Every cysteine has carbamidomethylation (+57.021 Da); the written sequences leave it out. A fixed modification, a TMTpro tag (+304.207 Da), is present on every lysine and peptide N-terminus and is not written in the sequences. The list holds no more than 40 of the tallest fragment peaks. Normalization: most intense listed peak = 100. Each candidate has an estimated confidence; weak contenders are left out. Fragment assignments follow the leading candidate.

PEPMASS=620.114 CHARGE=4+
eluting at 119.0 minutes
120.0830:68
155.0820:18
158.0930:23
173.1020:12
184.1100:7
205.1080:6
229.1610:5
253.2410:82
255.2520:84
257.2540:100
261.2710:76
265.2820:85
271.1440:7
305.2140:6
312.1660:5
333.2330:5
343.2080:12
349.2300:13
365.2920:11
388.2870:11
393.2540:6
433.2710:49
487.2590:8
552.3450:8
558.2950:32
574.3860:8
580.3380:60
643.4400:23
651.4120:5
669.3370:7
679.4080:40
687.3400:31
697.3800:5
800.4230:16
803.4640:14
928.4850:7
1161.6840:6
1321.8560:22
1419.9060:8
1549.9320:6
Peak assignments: y5 (487.2590), y6 +A (558.2950), y7 +E (687.3400), y8 +I (800.4230), y9 +Q (928.4850), b1 +Q (433.2710), b2 +F (580.3380), b3 +V (679.4080), b6 +PIK (1321.8560), y1-NH3 (158.0930), y3-NH3 (312.1660), y7-H2O (669.3370), a2 (552.3450), a3 (651.4120), PIK internal (643.4400), imm(F) (120.0830), intact tag (305.2140)
Putative peptide: QFVPIKVEQIEAGTPGR
Chance of being right: 0.99
Competing matches: none in contention
Modified residues: only the fixed ones
Molecular formula: C100[13C]14H187N25[15N]4O31
Matched intensity: 41%
Bonds covered: 9 of 16
Precursor neutral mass: 2476.427 Da

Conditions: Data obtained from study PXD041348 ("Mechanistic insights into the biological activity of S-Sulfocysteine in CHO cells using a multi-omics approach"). Material from Cricetulus griseus was analysed. Recorded for this sample: run type: fraction series; strain: CHO-K1 GS; material: cells; extract: tryptic peptides, high pH reversed-phase fraction; fraction: fraction 3. Digestion: trypsin. Acquisition was done on timsTOF Pro.